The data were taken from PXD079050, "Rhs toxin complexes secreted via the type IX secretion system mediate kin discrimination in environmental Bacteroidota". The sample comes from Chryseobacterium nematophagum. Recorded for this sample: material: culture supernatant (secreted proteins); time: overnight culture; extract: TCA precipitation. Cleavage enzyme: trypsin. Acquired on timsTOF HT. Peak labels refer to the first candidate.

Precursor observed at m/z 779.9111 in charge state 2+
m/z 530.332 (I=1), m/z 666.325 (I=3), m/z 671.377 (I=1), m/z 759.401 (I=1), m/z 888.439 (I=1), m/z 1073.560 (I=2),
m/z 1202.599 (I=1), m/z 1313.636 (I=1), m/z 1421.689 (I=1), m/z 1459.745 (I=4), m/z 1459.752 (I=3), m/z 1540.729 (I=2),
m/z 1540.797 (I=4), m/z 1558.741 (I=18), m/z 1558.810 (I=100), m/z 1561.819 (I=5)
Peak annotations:
  530.332 y4
  759.401 y6 +ND
  888.439 y7 +E
  1073.560 y9 +GK
  1202.599 y10 +E
  666.325 y11++ +E
  1459.745 y12 +K
  671.377 b6
  1313.636 y11-H2O
  1558.810 p
Best candidate: VKEEGKENDLIER 0.90
Molecular formula: C65H111N19O25
Share of listed intensity explained: 77%
Stretches of unproven order: G5-K6, N8-D9, L10-R13